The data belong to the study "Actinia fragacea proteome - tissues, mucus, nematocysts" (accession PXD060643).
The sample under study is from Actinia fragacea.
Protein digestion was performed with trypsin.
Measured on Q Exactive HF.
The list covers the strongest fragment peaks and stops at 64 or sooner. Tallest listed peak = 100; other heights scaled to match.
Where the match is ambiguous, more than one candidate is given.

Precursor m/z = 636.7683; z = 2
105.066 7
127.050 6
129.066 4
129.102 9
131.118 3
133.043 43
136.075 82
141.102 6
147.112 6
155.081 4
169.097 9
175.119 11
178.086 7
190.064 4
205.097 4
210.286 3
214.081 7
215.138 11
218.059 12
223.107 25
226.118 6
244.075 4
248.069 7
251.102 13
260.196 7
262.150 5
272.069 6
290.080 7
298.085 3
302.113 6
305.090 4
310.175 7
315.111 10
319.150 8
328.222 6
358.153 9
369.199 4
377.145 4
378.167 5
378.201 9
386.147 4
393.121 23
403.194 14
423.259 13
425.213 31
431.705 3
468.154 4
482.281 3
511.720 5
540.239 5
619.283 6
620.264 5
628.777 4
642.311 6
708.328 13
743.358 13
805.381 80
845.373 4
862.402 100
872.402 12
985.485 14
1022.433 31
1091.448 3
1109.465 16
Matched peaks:
y1	175.12
y2	262.15
y3	425.21
y4	540.24
y5^2+	319.15
y6	708.33
y7	805.38
y7^2+	403.19
y8	862.40
y8^2+	431.71
y9	1022.43
y9^2+	511.72
y10	1109.47
b2	251.10
b4	468.15
y5-H2O	619.28
y5-NH3	620.26
y8-NH3	845.37
y10-H2O	1091.45
b3-H2O	393.12
a2	223.11
int. PA-CO	141.10
int. GP	155.08
int. PA	169.10
int. C(+57.02)G-CO	190.06
int. C(+57.02)G	218.06
int. GPA	226.12
int. SC(+57.02)	248.07
int. SC(+57.02)G	305.09
int. C(+57.02)GP	315.11
int. C(+57.02)GPA	386.15
C(cam) immonium	133.04
Y immonium	136.08
Rank 1: YSC(+57.02)GPAPDYSR
Confidence in the match: 0.99
Formula: C54H77N15O19S | Error: -1.6 ppm | Share of listed intensity explained: 74% | Bond coverage: 10 of 10 | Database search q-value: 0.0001 | Observed mass: 1271.522 Da | Order taken from the database: none